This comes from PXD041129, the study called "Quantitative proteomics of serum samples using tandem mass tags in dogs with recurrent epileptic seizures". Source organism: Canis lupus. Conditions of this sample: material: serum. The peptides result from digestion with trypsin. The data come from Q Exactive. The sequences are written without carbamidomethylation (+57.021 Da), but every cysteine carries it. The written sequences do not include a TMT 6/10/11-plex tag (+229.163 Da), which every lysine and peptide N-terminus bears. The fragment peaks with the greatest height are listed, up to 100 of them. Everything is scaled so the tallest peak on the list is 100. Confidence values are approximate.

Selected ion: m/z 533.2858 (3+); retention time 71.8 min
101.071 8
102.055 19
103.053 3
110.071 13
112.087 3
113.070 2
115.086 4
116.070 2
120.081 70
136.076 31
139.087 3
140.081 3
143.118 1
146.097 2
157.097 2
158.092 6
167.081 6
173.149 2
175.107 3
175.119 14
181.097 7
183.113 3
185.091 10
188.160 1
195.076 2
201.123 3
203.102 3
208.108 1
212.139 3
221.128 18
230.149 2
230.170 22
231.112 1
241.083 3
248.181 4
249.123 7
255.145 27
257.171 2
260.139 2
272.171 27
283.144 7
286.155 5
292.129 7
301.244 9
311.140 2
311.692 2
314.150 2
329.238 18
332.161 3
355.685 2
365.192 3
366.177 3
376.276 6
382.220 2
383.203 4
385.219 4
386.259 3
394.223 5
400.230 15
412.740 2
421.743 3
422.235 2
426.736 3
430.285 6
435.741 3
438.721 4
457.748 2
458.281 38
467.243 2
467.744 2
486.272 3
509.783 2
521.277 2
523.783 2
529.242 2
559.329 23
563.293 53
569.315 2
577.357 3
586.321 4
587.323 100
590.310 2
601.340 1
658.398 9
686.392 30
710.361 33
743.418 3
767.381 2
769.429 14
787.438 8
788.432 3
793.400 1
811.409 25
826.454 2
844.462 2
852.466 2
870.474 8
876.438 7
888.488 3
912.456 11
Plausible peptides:
#1 VEEVTTFYQPR: near certain
PTMs: only the fixed ones
Molecular formula: C70[13C]4H113N16[15N]O22
Cleavages seen: 10 of 10
Measured neutral mass: 1596.836 Da
Stretches of unproven order: none
Fragment annotation: 101.071 = imm. Q | 102.055 = imm. E | 112.087 = imm. R-NH3 | 120.081 = imm. F | 136.076 = imm. Y | 158.092 = y1-NH3+ | 175.107 = int TT-CO | 175.119 = y1+ | 183.113 = int VT-H2O | 185.091 = int TT-H2O | 201.123 = int VT | 203.102 = int TT | 221.128 = int TF-CO | 230.170 = intact tag | 231.112 = int TF-H2O | 249.123 = int TF | 255.145 = y2-NH3+ | 272.171 = y2+ | 283.144 = int FY-CO | 292.129 = int YQ | 301.244 = a1+ | 311.140 = int FY | 329.238 = b1+ | 355.685 = y5++ | 382.220 = y3-H2O+ | 383.203 = y3-NH3+ | 400.230 = y3+ | 430.285 = a2+ | 458.281 = b2+ | 559.329 = a3+ | 563.293 = y4+ | 569.315 = b3-H2O+ | 587.323 = b3+ | 658.398 = a4+ | 686.392 = b4+ | 710.361 = y5+ | 769.429 = b5-H2O+ | 787.438 = b5+ | 793.400 = y6-H2O+ | 811.409 = y6+ | 870.474 = b6-H2O+ | 888.488 = b6+ | 912.456 = y7+